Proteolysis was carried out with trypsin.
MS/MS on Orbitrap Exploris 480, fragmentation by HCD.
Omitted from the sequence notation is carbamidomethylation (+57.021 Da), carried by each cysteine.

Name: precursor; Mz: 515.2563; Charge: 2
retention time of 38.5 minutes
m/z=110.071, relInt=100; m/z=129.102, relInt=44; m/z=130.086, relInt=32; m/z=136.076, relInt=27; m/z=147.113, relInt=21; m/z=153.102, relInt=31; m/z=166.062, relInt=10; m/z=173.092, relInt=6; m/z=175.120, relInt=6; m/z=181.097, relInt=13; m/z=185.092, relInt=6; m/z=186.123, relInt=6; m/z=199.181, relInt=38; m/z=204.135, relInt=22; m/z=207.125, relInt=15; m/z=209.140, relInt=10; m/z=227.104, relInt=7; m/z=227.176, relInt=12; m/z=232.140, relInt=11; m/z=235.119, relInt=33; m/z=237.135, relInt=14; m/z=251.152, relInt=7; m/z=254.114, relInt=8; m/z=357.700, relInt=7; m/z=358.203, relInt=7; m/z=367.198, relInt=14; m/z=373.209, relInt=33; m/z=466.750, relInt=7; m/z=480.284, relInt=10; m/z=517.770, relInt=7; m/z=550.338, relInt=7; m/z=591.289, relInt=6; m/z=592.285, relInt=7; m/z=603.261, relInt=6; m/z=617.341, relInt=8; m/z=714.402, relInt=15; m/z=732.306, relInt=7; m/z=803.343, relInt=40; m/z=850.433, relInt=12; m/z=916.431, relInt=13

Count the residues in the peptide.
9 residues in total.

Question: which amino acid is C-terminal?
Lysine, i.e. K.

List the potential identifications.
ILAEDDPEK (0.90)

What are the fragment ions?
  147.113 y1
  373.209 y3
  603.261 y5
  732.306 y6
  803.343 y7
  916.431 y8
  227.176 b2
  129.102 y1-H2O
  130.086 y1-NH3
  199.181 a2

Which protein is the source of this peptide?
PAT complex subunit CCDC47 (101738481, A0A8R1WK87), residues 428 to 436.

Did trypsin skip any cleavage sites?
No site was missed.